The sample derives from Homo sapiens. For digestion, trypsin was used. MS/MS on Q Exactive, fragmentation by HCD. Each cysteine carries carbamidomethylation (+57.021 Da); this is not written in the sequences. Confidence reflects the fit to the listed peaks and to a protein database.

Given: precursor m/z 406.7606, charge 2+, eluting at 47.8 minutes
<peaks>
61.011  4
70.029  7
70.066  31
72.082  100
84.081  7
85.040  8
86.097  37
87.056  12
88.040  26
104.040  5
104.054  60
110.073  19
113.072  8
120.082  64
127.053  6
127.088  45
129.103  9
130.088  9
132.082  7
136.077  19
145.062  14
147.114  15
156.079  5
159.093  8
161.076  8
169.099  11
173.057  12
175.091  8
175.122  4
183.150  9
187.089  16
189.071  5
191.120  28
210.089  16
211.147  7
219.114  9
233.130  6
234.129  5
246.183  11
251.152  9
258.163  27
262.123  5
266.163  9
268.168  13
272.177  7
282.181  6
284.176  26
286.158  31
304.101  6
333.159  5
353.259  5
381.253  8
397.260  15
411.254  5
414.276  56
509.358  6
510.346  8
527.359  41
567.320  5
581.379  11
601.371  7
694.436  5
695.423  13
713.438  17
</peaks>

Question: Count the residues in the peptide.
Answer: 7 residues long.

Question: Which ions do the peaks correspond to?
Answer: [(147.114, "y1"), (246.183, "y2"), (414.276, "y4"), (527.359, "y5"), (713.438, "y6"), (286.158, "b2"), (129.103, "y1-H2O"), (130.088, "y1-NH3"), (258.163, "a2"), (268.168, "int(PAV)"), (282.181, "int(LPA)"), (381.253, "int(LPAV)"), (70.066, "P immonium"), (72.082, "V immonium"), (84.081, "K-NH3 immonium"), (86.097, "L/I immonium"), (159.093, "W immonium")]

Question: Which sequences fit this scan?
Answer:
- VWLPAVK, high

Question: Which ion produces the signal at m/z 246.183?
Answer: The signal at m/z 246.183 is annotated y2: the last 2 residues (VK), charge 1+.

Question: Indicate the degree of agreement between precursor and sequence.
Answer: The m/z should be 406.7551 in theory, so the error is +13.6 ppm.

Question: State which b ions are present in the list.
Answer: b2.